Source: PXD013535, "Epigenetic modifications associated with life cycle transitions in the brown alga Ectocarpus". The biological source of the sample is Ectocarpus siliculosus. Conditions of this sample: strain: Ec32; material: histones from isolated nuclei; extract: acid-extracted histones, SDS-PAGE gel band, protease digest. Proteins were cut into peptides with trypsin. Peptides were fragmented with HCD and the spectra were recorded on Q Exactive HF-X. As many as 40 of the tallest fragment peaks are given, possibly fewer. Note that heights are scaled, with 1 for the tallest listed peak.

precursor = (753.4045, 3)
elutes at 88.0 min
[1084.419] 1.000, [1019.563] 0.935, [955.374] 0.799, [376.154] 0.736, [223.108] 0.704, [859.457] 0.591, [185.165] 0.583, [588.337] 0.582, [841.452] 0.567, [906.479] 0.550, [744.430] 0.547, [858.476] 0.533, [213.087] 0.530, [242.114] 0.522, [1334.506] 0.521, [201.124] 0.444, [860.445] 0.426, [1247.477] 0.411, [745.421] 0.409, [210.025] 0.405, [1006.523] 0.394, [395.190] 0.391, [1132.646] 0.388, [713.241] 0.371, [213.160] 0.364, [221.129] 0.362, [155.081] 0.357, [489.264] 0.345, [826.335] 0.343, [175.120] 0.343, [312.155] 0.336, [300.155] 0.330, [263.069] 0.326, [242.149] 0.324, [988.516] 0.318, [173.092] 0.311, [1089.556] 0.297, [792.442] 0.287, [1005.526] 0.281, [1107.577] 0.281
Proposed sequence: VLGELTVEPDVTFNGVVDQVK (highly likely, 90%)
Mods: none
Formula: C101H164N24O34
Error: +3.3 ppm
Cleavages seen: 7 of 20
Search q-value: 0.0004
Protein match: Asn/thr-rich large protein family protein (Esi_0024_0055, D8LJ44)
Location: 80-100
Species: Ectocarpus siliculosus
Observed mass: 2257.192 Da
Order not fixed by the main ion series: V1-L2, G3-E8, P9-T12, G15-V16, D18-K21
Peak identities:
y4 489.264
y5 588.337
y7 744.430
y8 858.476
y9 1005.526
b2 213.160
b8 841.452
y9-NH3 988.516
y10-NH3 1089.556
a2 185.165
internal LGE 300.155
internal PDV 312.155
Further peaks fit a co-eluting peptide: M[+15.9949]DLILNAIQASFR (2+), giving y1 175.120, b2 263.069, b3 376.154, y7 792.442, y8 906.479, y9 1019.563, y10 1132.646